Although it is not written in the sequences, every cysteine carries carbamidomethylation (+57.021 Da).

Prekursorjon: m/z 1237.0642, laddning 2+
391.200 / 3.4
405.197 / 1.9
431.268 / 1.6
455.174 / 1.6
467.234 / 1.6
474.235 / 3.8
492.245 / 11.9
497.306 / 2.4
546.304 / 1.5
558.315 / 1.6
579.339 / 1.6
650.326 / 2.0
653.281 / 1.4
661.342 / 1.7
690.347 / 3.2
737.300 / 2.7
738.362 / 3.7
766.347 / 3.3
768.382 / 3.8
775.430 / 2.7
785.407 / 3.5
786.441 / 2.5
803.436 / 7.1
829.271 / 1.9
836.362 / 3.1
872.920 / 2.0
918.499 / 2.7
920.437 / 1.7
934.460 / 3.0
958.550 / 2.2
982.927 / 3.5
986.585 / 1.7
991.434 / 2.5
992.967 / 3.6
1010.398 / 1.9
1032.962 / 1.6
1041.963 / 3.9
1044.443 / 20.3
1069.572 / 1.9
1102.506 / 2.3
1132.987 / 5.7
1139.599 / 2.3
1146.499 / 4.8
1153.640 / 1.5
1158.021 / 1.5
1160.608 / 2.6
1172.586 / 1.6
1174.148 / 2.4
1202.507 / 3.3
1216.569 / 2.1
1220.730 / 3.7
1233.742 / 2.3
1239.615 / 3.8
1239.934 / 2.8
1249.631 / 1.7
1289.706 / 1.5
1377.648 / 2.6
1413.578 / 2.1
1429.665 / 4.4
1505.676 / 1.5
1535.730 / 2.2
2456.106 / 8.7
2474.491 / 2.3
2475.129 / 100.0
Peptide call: YNLTPTIFFCATPPDDGN(deam)LCR
Assignment confidence: leaning
Runners-up: YNLTPTIFFCATPPDDGNLCR(cit) (doubtful)
The doubt is over which residue is modified.
Neutral mass: 2472.114 Da
Peak annotations, taking the likeliest candidate:
b3: 391.20
FFC internal: 455.17
b4-H2O: 474.24
b4: 492.25
b6: 690.35
a7: 775.43
b7-H2O: 785.41
b7: 803.44
y17-NH3++: 982.93
y17++: 991.43
y18-H2O++: 1032.96
y18++: 1041.96
y9: 1044.44
b12: 1429.67

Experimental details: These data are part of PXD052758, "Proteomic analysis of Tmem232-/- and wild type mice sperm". Species sampled: Mus musculus. The proteins underwent trypsin digestion. The instrument used was timsTOF Pro. Fragment peaks have been charge-reduced to 1+ wherever their charge could be determined.